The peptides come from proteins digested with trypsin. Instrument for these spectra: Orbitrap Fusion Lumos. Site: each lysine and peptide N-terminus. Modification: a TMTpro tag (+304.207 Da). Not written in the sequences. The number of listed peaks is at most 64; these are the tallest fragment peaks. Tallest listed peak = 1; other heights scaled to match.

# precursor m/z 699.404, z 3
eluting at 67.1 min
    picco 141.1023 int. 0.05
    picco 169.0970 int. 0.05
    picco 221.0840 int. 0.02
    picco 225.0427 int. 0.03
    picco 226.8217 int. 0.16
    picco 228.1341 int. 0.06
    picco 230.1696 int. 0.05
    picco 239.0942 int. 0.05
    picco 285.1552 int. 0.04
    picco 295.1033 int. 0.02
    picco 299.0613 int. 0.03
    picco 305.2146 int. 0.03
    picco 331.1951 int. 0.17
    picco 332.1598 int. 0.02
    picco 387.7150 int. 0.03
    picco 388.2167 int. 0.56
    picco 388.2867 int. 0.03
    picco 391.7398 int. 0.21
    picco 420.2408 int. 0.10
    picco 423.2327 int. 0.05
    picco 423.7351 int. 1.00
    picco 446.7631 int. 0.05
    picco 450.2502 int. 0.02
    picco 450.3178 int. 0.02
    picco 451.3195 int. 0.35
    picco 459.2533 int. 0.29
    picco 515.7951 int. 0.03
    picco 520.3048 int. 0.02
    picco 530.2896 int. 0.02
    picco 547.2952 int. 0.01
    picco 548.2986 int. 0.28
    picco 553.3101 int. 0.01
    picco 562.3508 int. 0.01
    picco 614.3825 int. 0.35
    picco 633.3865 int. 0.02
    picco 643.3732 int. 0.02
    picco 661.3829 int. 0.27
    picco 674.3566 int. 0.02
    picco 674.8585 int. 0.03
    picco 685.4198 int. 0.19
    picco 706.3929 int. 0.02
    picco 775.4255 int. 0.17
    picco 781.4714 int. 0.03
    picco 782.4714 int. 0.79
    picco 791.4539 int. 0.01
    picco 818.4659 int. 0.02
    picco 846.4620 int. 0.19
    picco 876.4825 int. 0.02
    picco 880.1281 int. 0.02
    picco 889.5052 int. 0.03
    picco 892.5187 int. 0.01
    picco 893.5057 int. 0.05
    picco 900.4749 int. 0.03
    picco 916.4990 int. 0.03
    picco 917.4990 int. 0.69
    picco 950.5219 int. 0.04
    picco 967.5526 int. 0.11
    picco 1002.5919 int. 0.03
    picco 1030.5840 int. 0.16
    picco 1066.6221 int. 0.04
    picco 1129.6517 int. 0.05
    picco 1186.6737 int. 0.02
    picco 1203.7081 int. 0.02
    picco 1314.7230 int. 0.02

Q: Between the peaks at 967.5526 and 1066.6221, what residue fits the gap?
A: The gap is 99.0695, which matches valine (V), residue mass 99.0684.

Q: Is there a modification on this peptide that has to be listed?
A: Yes, report deamidation on N1.

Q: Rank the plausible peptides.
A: N(+0.98)GALNAAIVGQPAYK
P(correct): 99%
Runners-up: -

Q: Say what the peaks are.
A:
int PA-28: 141.1023
int PA: 169.0970
int LN: 228.1341
int VGQ: 285.1552
cleaved tag: 305.2146
int PAY: 332.1598
y4(2+): 391.7398
b1: 420.2408
y1: 451.3195
b2-18: 459.2533
a3: 520.3048
b3-18: 530.2896
b3: 548.2986
y2: 614.3825
a4: 633.3865
b4-18: 643.3732
b4: 661.3829
y3: 685.4198
b5: 775.4255
y4: 782.4714
a6: 818.4659
b6: 846.4620
a7: 889.5052
y5-17: 893.5057
b7-17: 900.4749
b7: 917.4990
y6-17: 950.5219
y6: 967.5526
a8: 1002.5919
b8: 1030.5840
y7: 1066.6221
b9: 1129.6517
b10: 1186.6737
b11: 1314.7230

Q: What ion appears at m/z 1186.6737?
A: m/z 1186.6737 corresponds to b10, i.e. the first 10 residues (NGALNAAIVG), charge 1+.

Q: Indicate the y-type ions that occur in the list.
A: y1, y2, y3, y4, y6 and y7.

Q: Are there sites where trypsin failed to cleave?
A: Count: 0.

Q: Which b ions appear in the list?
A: b1, b3, b4, b5, b6, b7, b8, b9, b10 and b11.